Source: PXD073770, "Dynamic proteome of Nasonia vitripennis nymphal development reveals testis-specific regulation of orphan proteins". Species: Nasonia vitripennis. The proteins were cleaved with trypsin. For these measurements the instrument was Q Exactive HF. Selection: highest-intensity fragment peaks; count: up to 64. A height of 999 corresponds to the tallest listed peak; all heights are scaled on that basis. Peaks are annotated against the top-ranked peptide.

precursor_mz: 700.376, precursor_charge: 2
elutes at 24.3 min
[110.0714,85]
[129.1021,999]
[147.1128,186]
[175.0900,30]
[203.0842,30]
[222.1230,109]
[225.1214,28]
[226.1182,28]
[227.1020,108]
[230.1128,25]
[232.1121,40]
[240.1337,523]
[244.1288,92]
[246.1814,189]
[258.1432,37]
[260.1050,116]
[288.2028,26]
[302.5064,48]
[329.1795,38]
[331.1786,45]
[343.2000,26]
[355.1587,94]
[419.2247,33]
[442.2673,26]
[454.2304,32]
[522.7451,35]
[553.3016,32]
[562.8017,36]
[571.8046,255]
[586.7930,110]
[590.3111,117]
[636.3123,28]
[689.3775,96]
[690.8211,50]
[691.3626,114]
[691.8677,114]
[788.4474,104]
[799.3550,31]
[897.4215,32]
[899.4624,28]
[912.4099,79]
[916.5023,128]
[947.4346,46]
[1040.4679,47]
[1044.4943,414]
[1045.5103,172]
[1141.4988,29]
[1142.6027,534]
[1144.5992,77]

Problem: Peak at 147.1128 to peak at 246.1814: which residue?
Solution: The spacing of 99.0686 matches valine (V), whose residue mass is 99.0684.

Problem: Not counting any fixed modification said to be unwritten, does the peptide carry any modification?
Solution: No, none.

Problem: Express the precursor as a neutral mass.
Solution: M = (m/z − 1.00728) × 2 = 1398.737 Da.

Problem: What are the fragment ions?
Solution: 147.1128 = y1 +K; 246.1814 = y2 +V; 590.3111 = y5 +TQD; 689.3775 = y6 +V; 788.4474 = y7 +V; 916.5023 = y8 +Q; 1142.6027 = y10 +PE; 571.8046 = y10^2; 258.1432 = b2 +EK; 129.1021 = y1-H2O; 343.2000 = y3-H2O; 562.8017 = y10-H2O^2; 240.1337 = b2-H2O; 691.3626 = precursor-H2O^2; 691.8677 = precursor-NH3^2; 227.1020 = int. PE; 230.1128 = int. TQ; 329.1795 = int. VTQ; 355.1587 = int. PEQ; 454.2304 = int. PEQV

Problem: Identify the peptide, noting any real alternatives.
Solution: EKPEQVVTQDVK
Certainty: confident

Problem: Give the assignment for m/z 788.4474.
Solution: m/z 788.4474 corresponds to y7, i.e. the last 7 residues (VVTQDVK), charge 1+.

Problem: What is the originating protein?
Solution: RNA polymerase II-associated protein 3 (A0A7M7H5T5), residues 559 to 570.